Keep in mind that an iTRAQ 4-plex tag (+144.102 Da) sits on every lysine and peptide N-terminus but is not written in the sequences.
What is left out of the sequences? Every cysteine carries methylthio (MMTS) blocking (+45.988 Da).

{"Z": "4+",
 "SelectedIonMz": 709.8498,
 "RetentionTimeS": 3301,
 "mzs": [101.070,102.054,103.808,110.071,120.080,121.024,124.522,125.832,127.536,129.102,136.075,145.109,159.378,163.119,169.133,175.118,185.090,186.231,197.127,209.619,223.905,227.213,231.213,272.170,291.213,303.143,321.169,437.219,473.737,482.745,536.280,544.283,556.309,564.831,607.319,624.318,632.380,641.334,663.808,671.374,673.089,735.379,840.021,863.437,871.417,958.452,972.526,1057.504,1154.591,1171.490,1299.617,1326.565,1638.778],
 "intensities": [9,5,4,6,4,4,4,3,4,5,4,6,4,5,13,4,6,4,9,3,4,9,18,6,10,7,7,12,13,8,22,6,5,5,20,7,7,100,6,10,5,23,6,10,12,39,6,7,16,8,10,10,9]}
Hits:
  EYVAQQTCGVGIVGSPVSTEPGNTPR: probable
Mass error: +1.7 ppm
Matched intensity: 61%
Cleavages seen: 12 of 25
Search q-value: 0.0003
Residues whose order the peaks leave open: E1-Y2, T7-S15, P16-V17, T19-E20, G22-T24
Identified fragments: 175.118 (y1 +R), 272.170 (y2 +P), 544.283 (y5 +GNT), 641.334 (y6 +P), 321.169 (y6(2+)), 871.417 (y8 +TE), 958.452 (y9 +S), 1154.591 (y11 +PV), 437.219 (b2 +EY), 536.280 (b3 +V), 607.319 (b4 +A), 735.379 (b5 +Q), 863.437 (b6 +Q), 624.318 (y6-17), 169.133 (internal-PV-28), 185.090 (internal-SP), 197.127 (internal-PV), 101.070 (imm(Q)), 102.054 (imm(E)), 136.075 (imm(Y)), 145.109 (whole tag)

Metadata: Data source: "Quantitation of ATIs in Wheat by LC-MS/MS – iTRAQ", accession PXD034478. The study's record names Triticum aestivum and Triticum turgidum subsp. durum. Sample conditions: material: wholemeal flour (grain); extract: total extractable protein (50% 1-propanol, Tris-HCl, DTT), tryptic peptides; itraq mix: control cultivar (114, 116) and ATI-silenced line (115, 117). Protein cleavage by trypsin. Measured on Q Exactive HF.